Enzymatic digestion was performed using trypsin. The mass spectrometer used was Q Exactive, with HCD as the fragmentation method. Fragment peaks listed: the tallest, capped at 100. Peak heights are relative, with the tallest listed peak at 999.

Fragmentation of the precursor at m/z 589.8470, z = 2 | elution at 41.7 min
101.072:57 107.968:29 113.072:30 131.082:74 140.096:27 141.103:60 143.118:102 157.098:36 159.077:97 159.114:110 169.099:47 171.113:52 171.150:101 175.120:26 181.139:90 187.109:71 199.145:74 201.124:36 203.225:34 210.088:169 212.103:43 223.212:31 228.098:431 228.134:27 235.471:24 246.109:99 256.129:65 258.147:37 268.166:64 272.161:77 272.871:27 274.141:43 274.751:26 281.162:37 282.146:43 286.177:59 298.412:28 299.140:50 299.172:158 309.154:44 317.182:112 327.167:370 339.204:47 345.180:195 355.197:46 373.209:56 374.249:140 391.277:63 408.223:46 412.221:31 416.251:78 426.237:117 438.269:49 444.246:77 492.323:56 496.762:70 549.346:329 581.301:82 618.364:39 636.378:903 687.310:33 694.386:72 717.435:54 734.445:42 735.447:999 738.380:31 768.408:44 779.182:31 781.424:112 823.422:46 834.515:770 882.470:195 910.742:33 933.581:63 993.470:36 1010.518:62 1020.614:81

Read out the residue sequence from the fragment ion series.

The neutral mass is 1177.679 Da for the 2+ precursor at m/z 589.8470.

y ladder, read from the C-terminal end, beginning with water plus a proton (19.018):
y1 181.139: +162.121 = R(+6.02)
y3 391.277: +210.138 = a gap consistent with L/I + P
y4 492.323: +101.046 = T
y5 549.346: +57.023 = G
y6 636.378: +87.032 = S
y7 735.447: +99.069 = V
y8 834.515: +99.068 = V
y9 933.581: +99.066 = V
y10 1020.614: +87.033 = S
Going from the last y ion to the whole peptide (MH+): 158.07 = a gap consistent with A + S, or G + T

b series read N-terminus first; origin at a proton (1.007):
b2 159.077: +158.070 = a gap consistent with A + S, or G + T
b3 246.109: +87.032 = S
b4 345.180: +99.071 = V
b5 444.246: +99.066 = V

Sequence with mass gaps: [158.070]SVVVSGT[210.138]R(+6).

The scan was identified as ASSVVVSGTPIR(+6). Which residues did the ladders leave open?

- AS: calculated 158.069, observed 158.070
- PI: calculated 210.137, observed 210.138
Calculated mass 1177.676 Da; observed 1177.679 Da.

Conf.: very strong, 99%
Peaks accounted for:
a2+: 131.082
b2+: 159.077
internal-SV-CO: 159.114
internal-SV-H2O: 169.099
internal-VV-CO: 171.150
y1+: 181.139
internal-SV: 187.109
internal-VV: 199.145
b3-H2O+: 228.098
b3+: 246.109
internal-GTP: 256.129
internal-SVV-H2O: 268.166
internal-SSV: 274.141
internal-SVV: 286.177
a4+: 317.182
b4-H2O+: 327.167
b4+: 345.180
internal-SSVV: 373.209
y3-NH3+: 374.249
y3+: 391.277
a5+: 416.251
b5-H2O+: 426.237
b5+: 444.246
y4+: 492.323
y5+: 549.346
y6-H2O+: 618.364
y6+: 636.378
y7-H2O+: 717.435
y7+: 735.447
y8+: 834.515
y9+: 933.581
y10+: 1020.614